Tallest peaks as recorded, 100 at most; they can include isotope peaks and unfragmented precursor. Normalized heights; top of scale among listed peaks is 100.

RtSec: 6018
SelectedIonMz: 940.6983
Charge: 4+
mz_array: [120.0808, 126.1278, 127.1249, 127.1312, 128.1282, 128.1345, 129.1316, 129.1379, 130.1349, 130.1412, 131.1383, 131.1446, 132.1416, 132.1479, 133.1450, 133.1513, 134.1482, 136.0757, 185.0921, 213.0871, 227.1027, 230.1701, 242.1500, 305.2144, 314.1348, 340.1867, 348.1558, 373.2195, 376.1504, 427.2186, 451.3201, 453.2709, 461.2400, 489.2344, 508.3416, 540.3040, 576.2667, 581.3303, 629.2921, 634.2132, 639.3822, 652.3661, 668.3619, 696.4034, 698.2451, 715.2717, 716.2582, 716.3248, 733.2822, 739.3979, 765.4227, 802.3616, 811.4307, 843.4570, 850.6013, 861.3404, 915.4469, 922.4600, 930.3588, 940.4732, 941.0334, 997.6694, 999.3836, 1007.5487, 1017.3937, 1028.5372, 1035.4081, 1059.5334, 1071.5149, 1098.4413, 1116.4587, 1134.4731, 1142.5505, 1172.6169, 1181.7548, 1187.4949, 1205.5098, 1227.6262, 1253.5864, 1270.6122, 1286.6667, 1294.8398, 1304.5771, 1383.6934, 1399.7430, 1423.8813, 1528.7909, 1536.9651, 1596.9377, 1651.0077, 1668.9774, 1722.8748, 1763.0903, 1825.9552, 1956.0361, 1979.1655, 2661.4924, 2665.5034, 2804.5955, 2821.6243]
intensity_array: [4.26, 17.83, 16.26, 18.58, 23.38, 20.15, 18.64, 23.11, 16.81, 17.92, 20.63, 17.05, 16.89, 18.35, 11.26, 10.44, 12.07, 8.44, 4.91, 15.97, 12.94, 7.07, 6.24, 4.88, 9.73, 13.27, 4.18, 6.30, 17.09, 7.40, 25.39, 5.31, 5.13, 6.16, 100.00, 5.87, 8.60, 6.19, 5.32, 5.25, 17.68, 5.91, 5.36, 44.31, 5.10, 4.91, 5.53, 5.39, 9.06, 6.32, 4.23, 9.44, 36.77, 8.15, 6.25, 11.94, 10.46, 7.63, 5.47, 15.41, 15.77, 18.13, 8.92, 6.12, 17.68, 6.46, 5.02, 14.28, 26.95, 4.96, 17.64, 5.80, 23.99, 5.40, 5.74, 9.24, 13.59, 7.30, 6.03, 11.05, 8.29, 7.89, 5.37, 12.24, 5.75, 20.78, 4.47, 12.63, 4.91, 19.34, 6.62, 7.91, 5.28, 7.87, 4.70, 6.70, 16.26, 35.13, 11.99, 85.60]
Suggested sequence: MNDDGTVQSSVAVGTPDYISPEILQAMEDGMGK(tmtpro) (99%)
Mods: a TMTpro tag on K33
Error: -0.2 ppm
Share of listed intensity explained: 65%
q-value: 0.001
Organism: Rattus norvegicus
What each peak is: y1 (451.3201), y2 (508.3416), y3 (639.3822), y4 (696.4034), y5 (811.4307), y7 (1071.5149), y8 (1142.5505), y9 (1270.6122), y10 (1383.6934), y13 (1722.8748), b6 (634.2132), b7 (733.2822), b8 (861.3404), b10 (1035.4081), b11 (1134.4731), b12 (1205.5098), b13 (1304.5771), y6-H2O (922.4600), y9-NH3 (1253.5864), b7-H2O (715.2717), b7-NH3 (716.2582), b9-H2O (930.3588), b10-H2O (1017.3937), b11-H2O (1116.4587), b12-H2O (1187.4949), int SP (185.0921), int PD (213.0871), int PE (227.1027), int LQ (242.1500), int TPD (314.1348), int PEI (340.1867), int PDY (376.1504), int ISPE (427.2186), int PEIL (453.2709), int YISP (461.2400), int PDYI (489.2344), int PDYIS (576.2667), int PEILQ (581.3303), int PEILQA (652.3661), imm(Y) (136.0757), whole tag (305.2144), reporter ion (126.1278), reporter ion (127.1249), reporter ion (127.1312), reporter ion (128.1282), reporter ion (128.1345), reporter ion (129.1316), reporter ion (129.1379), reporter ion (130.1349), reporter ion (130.1412), reporter ion (131.1383), reporter ion (131.1446), reporter ion (132.1416), reporter ion (132.1479), reporter ion (133.1450), reporter ion (133.1513), reporter ion (134.1482)

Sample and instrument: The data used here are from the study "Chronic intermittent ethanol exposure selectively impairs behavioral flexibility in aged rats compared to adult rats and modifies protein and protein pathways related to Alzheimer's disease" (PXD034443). The sample comes from Rattus norvegicus. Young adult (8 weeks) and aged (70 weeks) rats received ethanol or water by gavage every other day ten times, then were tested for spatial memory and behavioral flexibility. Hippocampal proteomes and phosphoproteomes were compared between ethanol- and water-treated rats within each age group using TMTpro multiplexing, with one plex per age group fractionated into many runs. Experimental condition: material: hippocampus; time: young adult (8 weeks old at start); tmt mix: ethanol gavage and water gavage rats; fraction: 14. The proteins were cleaved with trypsin. Mass spectrometer used: Q Exactive HF.